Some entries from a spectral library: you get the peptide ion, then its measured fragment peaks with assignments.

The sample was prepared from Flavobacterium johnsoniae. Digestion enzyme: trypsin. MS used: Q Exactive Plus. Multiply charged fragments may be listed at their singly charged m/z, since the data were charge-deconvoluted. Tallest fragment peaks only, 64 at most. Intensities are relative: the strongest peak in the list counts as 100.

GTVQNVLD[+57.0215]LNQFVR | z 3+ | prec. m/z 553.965
[120.081 15] <imm. F>
[129.102 10]
[130.086 3]
[131.081 3] <a2>
[136.076 82]
[141.102 4]
[143.118 6]
[145.060 5]
[147.113 5]
[159.076 6] <b2>
[159.092 6]
[166.053 5]
[175.119 14] <y1>
[177.102 3]
[183.113 4]
[185.165 3]
[186.123 5]
[197.128 3]
[200.139 3]
[204.134 17]
[214.119 4]
[225.097 3]
[226.119 3]
[228.134 4]
[235.144 100]
[240.135 6] <b3-H2O>
[243.110 5]
[245.077 5]
[258.145 7] <b3>
[263.139 50]
[272.175 9]
[274.187 7] <y2>
[286.139 6]
[300.170 28]
[310.170 4]
[319.160 29]
[325.152 5]
[342.175 5] <VQN internal>
[376.222 6]
[413.253 17]
[421.257 12] <y3>
[432.245 31]
[441.198 4]
[500.248 4] <b5>
[512.299 3]
[528.289 3]
[532.289 5] <y4-NH3>
[545.329 35]
[549.314 23] <y4>
[599.315 5] <b6>
[646.335 9] <y5-NH3>
[663.356 44] <y5>
[674.331 3]
[677.360 3]
[731.408 49]
[759.412 5] <y6-NH3>
[776.440 18] <y6>
[844.492 96]
[867.421 3] <b8-NH3>
[931.463 12] <y7-NH3>
[943.572 6]
[944.561 4]
[948.482 25] <y7>
[1061.572 8] <y8>
Confidence: very likely